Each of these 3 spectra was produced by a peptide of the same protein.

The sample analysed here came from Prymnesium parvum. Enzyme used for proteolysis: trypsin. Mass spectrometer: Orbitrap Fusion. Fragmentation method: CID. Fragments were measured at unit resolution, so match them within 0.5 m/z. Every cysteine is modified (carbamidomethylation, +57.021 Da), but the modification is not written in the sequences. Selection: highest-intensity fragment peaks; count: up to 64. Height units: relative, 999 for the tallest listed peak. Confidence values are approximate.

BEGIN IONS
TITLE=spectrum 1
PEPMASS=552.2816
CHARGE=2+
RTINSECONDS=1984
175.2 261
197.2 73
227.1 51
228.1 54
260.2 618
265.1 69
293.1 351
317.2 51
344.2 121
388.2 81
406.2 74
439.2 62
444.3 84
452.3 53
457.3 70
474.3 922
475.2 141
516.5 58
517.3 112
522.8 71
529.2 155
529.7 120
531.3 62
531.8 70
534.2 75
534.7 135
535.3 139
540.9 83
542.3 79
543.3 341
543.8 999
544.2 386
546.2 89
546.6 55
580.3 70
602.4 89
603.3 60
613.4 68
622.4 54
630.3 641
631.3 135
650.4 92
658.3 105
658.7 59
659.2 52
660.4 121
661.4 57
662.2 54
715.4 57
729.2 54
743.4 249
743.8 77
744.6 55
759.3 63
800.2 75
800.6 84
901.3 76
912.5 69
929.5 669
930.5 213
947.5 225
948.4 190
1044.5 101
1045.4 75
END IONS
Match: RGMVGELGER
Estimated confidence: 99%
Could also be: none
Marked peaks: 175.2 y1; 474.3 y4; 660.4 y6; 947.5 y9; 444.3 b4; 630.3 b6; 743.4 b7; 800.6 b8; 929.5 b9; 344.2 y3-NH3; 457.3 y4-NH3; 197.2 b2-NH3; 613.4 b6-NH3; 912.5 b9-NH3; 317.2 a3; 602.4 a6; 543.3 precursor-H2O^2; 544.2 precursor-NH3^2; 475.2 y4 13C; 631.3 b6 13C; 661.4 y6 13C

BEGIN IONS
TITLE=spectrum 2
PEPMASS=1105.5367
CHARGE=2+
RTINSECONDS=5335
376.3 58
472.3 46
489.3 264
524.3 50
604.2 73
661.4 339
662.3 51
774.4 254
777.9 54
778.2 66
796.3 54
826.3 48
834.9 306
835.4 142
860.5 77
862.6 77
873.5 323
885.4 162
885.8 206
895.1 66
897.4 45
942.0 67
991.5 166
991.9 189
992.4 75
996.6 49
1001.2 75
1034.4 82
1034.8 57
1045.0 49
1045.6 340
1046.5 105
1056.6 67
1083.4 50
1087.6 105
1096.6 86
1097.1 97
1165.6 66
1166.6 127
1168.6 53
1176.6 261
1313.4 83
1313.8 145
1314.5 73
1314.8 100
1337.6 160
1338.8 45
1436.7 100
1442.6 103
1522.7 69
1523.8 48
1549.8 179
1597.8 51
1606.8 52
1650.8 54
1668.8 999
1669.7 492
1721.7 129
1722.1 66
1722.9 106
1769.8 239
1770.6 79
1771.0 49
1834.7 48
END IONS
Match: VEVITPEEHMGDVIGDINSR
Estimated confidence: 99%
Could also be: none
Marked peaks: 376.3 y3; 489.3 y4; 604.2 y5; 661.4 y6; 774.4 y7; 873.5 y8; 1045.6 y10; 1176.6 y11; 1313.8 y12; 1442.6 y13; 1668.8 y15; 834.9 y15^2; 1769.8 y16; 885.8 y16^2; 942.0 y17^2; 991.9 y18^2; 897.4 b8; 1034.4 b9; 1165.6 b10; 1337.6 b12; 1436.7 b13; 1549.8 b14; 1606.8 b15; 1721.7 b16; 472.3 y4-NH3; 1650.8 y15-H2O; 524.3 b5-H2O; 1096.6 precursor-H2O^2; 662.3 y6 13C; 1046.5 y10 13C; 1338.8 b12 13C; 1669.7 y15 13C; 1770.6 y16 13C

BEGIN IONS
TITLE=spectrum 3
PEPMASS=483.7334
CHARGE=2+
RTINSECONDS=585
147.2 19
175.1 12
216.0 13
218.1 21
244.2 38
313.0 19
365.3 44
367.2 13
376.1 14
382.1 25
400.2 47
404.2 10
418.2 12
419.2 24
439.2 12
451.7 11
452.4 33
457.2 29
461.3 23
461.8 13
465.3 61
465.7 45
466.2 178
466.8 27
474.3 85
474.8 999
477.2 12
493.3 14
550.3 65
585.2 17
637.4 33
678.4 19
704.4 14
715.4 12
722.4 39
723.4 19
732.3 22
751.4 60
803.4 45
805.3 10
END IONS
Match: QSGGSGQFAK
Estimated confidence: 99%
Could also be: none
Marked peaks: 147.2 y1; 218.1 y2; 365.3 y3; 493.3 y4; 550.3 y5; 637.4 y6; 751.4 y8; 474.3 b6; 400.2 b5-NH3; 457.2 b6-NH3; 732.3 b8-NH3; 803.4 b9-NH3; 474.8 precursor-H2O^2

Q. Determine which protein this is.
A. Elongation factor G, mitochondrial (AB1Y20_018952, A0AB34JSS2).

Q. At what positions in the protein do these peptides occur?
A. QSGGSGQFAK (536-545), VEVITPEEHMGDVIGDINSR (648-667), RGMVGELGER (668-677).

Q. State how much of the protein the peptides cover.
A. 5% coverage, from 40 of 739 residues.